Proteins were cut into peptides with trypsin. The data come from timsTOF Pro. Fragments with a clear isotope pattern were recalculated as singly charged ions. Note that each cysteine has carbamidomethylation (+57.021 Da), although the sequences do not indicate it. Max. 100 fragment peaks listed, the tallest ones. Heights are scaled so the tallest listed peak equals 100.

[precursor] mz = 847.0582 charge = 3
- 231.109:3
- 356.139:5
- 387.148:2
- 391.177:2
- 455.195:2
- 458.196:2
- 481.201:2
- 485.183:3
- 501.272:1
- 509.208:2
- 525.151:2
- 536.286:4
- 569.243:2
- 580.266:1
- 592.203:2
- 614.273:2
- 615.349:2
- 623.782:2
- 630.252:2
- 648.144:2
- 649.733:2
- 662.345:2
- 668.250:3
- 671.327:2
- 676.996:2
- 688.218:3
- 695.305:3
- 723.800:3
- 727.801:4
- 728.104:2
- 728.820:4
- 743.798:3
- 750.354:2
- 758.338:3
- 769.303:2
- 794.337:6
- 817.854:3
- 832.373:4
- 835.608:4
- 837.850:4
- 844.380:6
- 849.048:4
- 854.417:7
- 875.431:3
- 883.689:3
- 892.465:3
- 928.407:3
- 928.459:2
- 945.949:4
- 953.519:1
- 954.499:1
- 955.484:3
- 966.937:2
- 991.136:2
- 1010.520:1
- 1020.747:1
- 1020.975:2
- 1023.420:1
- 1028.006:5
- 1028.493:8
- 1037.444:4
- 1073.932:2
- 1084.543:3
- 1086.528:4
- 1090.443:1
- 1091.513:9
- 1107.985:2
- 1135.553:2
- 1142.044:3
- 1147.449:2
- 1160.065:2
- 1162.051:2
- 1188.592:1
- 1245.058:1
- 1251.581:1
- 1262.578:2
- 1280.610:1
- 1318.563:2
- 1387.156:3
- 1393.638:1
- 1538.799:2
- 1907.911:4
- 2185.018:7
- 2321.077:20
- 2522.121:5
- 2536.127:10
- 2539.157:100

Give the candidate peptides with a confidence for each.
SMHEFSAKDIDGHMVCLDKYR
Certainty: near certain

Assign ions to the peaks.
| m/z | ion |
|---|---|
| 854.417 | y6 |
| 1084.543 | y8 |
| 1393.638 | y11 |
| 875.431 | y14²⁺ |
| 1907.911 | y16 |
| 1028.006 | y17²⁺ |
| 2321.077 | y19 |
| 356.139 | b3 |
| 485.183 | b4 |
| 1318.563 | b12 |
| 1037.444 | b18²⁺ |
| 945.949 | y16-NH3²⁺ |
| 2539.157 | prec |